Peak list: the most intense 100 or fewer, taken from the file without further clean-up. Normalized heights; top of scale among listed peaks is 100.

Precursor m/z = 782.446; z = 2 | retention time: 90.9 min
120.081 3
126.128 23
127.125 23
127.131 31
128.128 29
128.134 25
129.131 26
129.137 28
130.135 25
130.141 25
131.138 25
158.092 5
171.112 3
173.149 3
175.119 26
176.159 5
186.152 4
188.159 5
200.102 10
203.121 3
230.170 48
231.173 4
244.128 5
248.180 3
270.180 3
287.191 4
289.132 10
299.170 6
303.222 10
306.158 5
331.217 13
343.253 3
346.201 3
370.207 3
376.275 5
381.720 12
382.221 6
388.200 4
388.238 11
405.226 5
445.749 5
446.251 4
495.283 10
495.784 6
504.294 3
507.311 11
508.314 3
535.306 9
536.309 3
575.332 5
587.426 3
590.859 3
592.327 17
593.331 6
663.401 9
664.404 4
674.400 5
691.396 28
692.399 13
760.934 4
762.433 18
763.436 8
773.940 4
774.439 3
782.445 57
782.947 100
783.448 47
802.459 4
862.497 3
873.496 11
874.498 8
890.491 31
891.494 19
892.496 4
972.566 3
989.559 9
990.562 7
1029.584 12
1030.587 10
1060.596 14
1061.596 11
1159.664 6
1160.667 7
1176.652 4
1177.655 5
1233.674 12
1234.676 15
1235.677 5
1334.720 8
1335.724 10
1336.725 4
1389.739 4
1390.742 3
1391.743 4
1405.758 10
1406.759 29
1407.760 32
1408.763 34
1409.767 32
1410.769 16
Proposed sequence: [TMT6plex]-TGFGVAQVAVVMR (very high)
Calculated mass: 1562.8806 Da
Share of listed intensity explained: 78%
Bond coverage: 12 of 12
Source protein: Epoxide hydrolase (Jheh2, Q8SZM7)
Protein's organism: Drosophila melanogaster
Observed mass: 1562.877 Da
Residues whose order the peaks leave open: none
Explained peaks:
120.08,immonium F
126.13,reporter ion
127.13,reporter ion
127.13,reporter ion
128.13,reporter ion
128.13,reporter ion
129.13,reporter ion
129.14,reporter ion
130.14,reporter ion
130.14,reporter ion
131.14,reporter ion
158.09,y1-NH3
171.11,int VA
175.12,y1
200.10,int AQ
230.17,tag ion
231.17,tag ion isotope
270.18,int VAV
289.13,y2-NH3
299.17,int VAQ
303.22,a1
306.16,y2
331.22,b1
370.21,int AQVA
388.20,y3-NH3
388.24,b2
405.23,y3
504.29,y4
507.31,a3
508.31,a3 isotope
535.31,b3
536.31,b3 isotope
575.33,y5
592.33,b4
593.33,b4 isotope
663.40,a5
664.40,a5 isotope
674.40,y6
691.40,b5
692.40,b5 isotope
762.43,b6
763.44,b6 isotope
773.94,parent-NH3++
774.44,parent-NH3++ isotope
782.45,parent++
782.95,parent++ isotope
783.45,parent++ 2nd isotope
802.46,y7
862.50,a7
873.50,y8
874.50,y8 isotope
890.49,b7
891.49,b7 isotope
892.50,b7 2nd isotope
972.57,y9
989.56,b8
990.56,b8 isotope
1029.58,y10
1030.59,y10 isotope
1060.60,b9
1061.60,b9 isotope
1159.66,b10
1160.67,b10 isotope
1176.65,y11
1177.66,y11 isotope
1233.67,y12
1234.68,y12 isotope
1235.68,y12 2nd isotope

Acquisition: organism=Drosophila melanogaster. Experimental condition: run type: fraction series; strain: w1118; material: thorax (skeletal muscle), male; mixed conditions: age 1 week and 8 weeks; fraction: 5. The proteins were cleaved with trypsin. The peptide ions were fragmented by HCD; the mass spectrometer was Orbitrap Fusion.